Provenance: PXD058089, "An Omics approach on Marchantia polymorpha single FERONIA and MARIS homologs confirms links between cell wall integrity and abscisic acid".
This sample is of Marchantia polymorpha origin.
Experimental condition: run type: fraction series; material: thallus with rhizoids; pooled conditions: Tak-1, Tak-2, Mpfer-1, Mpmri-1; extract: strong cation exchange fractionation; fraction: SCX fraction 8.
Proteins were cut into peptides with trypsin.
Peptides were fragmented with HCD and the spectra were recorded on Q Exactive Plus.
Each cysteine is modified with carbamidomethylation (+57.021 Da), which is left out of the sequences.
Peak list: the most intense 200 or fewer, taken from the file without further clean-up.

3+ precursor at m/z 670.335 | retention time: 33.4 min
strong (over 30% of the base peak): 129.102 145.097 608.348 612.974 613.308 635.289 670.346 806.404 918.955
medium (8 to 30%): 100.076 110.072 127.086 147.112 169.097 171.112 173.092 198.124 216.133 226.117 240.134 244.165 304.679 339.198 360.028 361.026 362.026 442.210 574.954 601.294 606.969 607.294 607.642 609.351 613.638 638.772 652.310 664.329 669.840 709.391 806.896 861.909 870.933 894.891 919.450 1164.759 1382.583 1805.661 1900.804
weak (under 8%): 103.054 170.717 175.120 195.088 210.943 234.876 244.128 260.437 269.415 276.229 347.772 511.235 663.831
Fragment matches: 147.112 -> y1 +K | 608.348 -> y6 | 304.679 -> y6^2 | 709.391 -> y7 +T | 663.831 -> y13^2 | 806.404 -> y16^2 +GLD | 918.955 -> y18^2 +PQ | 612.974 -> y18^3 | 173.092 -> b2 +AT | 129.102 -> y1-H2O | 861.909 -> y17-NH3^2 | 145.097 -> a2 | 664.329 -> precursor-H2O^3 | 110.072 -> imm H | 609.351 -> y6 13C | 613.308 -> y18^3 13C | 613.638 -> y18^3 13C2 | 919.450 -> y18^2 13C
Best candidate: ATPQGLDKEDSSATPHGGIK - probable
Calculated mass: 2007.9861 Da